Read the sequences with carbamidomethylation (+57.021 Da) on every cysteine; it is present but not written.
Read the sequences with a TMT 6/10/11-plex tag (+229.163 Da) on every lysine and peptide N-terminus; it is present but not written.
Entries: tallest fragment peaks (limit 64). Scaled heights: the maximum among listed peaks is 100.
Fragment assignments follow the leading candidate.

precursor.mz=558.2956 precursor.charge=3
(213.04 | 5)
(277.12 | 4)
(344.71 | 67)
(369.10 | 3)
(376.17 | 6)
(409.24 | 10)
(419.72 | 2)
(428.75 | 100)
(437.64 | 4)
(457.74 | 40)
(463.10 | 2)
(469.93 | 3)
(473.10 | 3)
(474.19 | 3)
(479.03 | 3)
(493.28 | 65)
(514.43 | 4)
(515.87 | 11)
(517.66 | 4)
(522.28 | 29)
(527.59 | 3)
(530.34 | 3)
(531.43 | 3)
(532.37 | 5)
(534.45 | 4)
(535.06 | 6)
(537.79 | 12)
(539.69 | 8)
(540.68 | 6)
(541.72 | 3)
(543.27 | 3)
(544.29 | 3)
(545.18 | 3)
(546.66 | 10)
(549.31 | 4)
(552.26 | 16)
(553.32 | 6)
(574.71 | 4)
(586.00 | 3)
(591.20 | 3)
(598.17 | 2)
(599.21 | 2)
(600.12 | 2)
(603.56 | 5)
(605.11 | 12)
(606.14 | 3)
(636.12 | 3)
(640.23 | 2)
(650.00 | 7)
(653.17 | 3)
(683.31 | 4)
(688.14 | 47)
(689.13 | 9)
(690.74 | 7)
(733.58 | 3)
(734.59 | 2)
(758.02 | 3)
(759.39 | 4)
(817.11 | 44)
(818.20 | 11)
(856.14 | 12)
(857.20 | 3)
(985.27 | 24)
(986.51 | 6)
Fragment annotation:
* 591.20 = y5
* 688.14 = y6 +P
* 344.71 = y6(2+)
* 856.14 = y8 +PA
* 428.75 = y8(2+)
* 605.11 = b3 +FLD
* 817.11 = b5 +PD
* 409.24 = b5(2+)
* 457.74 = b6(2+) +P
* 985.27 = b7 +A
* 493.28 = b7(2+)
* 552.26 = prec-H2O(3+)
* 606.14 = b3 isotope
* 689.13 = y6 isotope
* 818.20 = b5 isotope
* 857.20 = y8 isotope
Assignment: FLDPDPAPSTLDR
Conf.: 90%
Other candidates: none found
Formula: C72[13C]4H118N17[15N]O24
Bond coverage: 5 of 12
From protein: NAC-alpha domain-containing protein 1 (Nacad, Q5SWP3)
Neutral mass: 1671.865 Da
Residues the ladder does not order: F1-D3, P4-D5, S9-R13

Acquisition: The biological material was derived from Mus musculus. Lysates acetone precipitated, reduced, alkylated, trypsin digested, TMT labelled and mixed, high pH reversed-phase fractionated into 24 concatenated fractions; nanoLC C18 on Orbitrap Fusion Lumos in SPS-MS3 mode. Digest: trypsin. Note that fragmentation was by CID. MS2 resolution: low (0.5 m/z tolerance).